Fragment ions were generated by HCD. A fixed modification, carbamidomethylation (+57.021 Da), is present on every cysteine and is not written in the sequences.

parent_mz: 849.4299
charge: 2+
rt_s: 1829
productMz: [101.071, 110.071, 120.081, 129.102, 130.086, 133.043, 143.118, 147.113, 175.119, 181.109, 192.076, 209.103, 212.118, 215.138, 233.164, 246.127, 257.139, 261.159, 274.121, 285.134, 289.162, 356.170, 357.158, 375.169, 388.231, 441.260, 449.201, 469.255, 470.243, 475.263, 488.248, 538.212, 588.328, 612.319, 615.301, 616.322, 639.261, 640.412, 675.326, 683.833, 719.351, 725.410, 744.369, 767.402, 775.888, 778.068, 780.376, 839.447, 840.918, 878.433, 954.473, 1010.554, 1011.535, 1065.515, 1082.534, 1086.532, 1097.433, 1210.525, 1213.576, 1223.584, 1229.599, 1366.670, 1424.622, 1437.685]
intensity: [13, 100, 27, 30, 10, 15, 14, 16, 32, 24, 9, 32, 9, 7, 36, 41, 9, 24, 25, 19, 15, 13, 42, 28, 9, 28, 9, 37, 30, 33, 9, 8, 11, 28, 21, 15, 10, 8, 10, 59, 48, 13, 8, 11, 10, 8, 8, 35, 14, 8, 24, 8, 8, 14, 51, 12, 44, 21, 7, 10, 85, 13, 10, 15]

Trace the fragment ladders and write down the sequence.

Precursor (2+) at m/z 849.4299: neutral mass 1696.845 Da.

Here is the y series, read from the C-terminus and starting from water plus a proton (19.018):
y1 175.119: +156.101 = R
y2 289.162: +114.043 = N
y3 388.231: +99.069 = V
y4 475.263: +87.032 = S
y5 612.319: +137.056 = H
y6 725.410: +113.091 = L/I
y7 839.447: +114.037 = N
y8 954.473: +115.026 = D
y9 1082.534: +128.061 = Q
y10 1229.599: +147.065 = F
y11 1366.670: +137.071 = H
Between the last y ion and the whole peptide (MH+): 331.18 = residues left unassigned

b ions: N-terminus first, starting mass one proton (1.007):
b2 261.159: +260.152 = a mass that would fit F + L/I
b4 469.255: +208.096 = a mass that would fit A + H
b5 616.322: +147.067 = F
b6 744.369: +128.047 = Q
b? 1086.532: +342.163 = a mass that would fit R + W
b? 1223.584: +137.052 = H

Given the precursor mass, the b ion at 261.159 and the y ion at 1366.670 break bonds that are 71.03 apart: A

Together the steps give <gap 260.152>AHFQDNLHSVNR, with each open stretch written as its mass. Mass does not tell L from I, so L stands for either.

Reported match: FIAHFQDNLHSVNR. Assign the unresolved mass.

FI accounts for the 260.152 gap (calc. 260.152).
Whole peptide: calculated 1696.843 Da, measured 1696.845.

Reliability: 99%
Annotation: 101.071 is Q immonium, 110.071 is H immonium, 120.081 is F immonium, 175.119 is y1, 181.109 is int. AH-CO, 209.103 is int. AH, 233.164 is a2, 257.139 is int. HF-CO, 261.159 is b2, 285.134 is int. HF, 289.162 is y2, 356.170 is int. AHF, 388.231 is y3, 441.260 is a4, 469.255 is b4, 475.263 is y4, 588.328 is a5, 612.319 is y5, 615.301 is y10++, 616.322 is b5, 675.326 is y11-NH3++, 683.833 is y11++, 719.351 is y12++, 725.410 is y6, 744.369 is b6, 775.888 is y13++, 839.447 is y7, 840.918 is prec-NH3++, 954.473 is y8, 1065.515 is y9-NH3, 1082.534 is y9, 1086.532 is b9, 1223.584 is b10, 1229.599 is y10, 1366.670 is y11, 1437.685 is y12
Likely interfering peptide: CITIIGGGDTATCCAK, charge 2, m/z 849.39; its peaks: 147.113 is y1, 274.121 is b2, 375.169 is b3, 538.212 is y4, 639.261 is y5, 1097.433 is y11